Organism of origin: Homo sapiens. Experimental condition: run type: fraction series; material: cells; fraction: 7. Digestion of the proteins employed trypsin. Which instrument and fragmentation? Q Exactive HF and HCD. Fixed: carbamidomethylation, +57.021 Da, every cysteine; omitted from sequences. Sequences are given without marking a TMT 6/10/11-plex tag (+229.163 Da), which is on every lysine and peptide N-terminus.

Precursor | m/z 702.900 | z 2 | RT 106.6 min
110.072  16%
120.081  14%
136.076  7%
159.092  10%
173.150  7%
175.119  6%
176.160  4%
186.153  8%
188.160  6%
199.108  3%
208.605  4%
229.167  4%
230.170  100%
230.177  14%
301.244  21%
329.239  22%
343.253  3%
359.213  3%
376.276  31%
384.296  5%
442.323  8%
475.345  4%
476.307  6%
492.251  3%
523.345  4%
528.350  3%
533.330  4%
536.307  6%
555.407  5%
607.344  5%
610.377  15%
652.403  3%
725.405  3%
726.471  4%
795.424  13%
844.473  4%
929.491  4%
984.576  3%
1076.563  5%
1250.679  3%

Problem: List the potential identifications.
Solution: VFGFDSFK (0.99)

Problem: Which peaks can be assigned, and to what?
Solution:
376.276	y1
523.345	y2
610.377	y3
725.405	y4
929.491	y6
1076.563	y7
329.239	b1
476.307	b2
533.330	b3
795.424	b5
301.244	a1
120.081	immonium F
230.170	tag ion

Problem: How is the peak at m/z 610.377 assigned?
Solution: For m/z 610.377, the assignment is y3: the last 3 residues (SFK), charge 1+.